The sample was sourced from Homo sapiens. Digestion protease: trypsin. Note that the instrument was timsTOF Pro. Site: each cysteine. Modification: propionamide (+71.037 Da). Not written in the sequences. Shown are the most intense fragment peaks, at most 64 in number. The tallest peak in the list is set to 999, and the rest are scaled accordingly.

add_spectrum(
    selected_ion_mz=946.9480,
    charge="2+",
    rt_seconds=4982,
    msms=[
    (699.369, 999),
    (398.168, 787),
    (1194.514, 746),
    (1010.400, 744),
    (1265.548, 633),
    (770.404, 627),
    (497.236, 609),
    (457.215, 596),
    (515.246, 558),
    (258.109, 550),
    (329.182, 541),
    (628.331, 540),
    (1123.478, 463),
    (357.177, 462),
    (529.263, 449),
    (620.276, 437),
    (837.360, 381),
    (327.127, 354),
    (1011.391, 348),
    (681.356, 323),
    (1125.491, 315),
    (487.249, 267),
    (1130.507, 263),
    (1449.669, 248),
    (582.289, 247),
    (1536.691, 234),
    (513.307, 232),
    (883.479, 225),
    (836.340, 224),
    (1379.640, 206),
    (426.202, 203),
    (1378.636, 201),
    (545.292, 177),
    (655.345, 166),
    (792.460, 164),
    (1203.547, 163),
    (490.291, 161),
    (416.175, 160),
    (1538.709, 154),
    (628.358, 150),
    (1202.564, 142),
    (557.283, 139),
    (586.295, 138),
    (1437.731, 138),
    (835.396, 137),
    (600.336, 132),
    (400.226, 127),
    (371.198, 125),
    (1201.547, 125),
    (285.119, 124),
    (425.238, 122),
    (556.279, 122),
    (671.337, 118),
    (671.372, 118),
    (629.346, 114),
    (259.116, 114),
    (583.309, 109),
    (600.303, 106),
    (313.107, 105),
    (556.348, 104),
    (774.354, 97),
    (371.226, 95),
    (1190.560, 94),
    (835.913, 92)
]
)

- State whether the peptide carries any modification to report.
  Yes, the peptide bears oxidation on M16.

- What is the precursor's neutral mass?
  Neutral mass = 2 × (m/z − 1.00728) = 1891.881 Da.

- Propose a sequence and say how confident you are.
  DAAVSALAALCSEYYM(+15.99)K (0.99)

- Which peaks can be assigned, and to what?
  [(457.22, "y3+"), (620.28, "y4+"), (836.34, "y6+"), (1010.40, "y7+"), (1123.48, "y8+"), (1194.51, "y9+"), (1265.55, "y10+"), (1378.64, "y11+"), (1449.67, "y12+"), (1536.69, "y13+"), (258.11, "b3+"), (357.18, "b4+"), (515.25, "b6+"), (628.33, "b7+"), (699.37, "b8+"), (770.40, "b9+"), (883.48, "b10+"), (556.28, "y4-CH4SO+"), (426.20, "b5-H2O+"), (497.24, "b6-H2O+"), (681.36, "b8-H2O+"), (329.18, "a4+"), (487.25, "a6+"), (600.34, "a7+"), (671.37, "a8+"), (371.23, "internal VSAL"), (1379.64, "y11+ iso1")]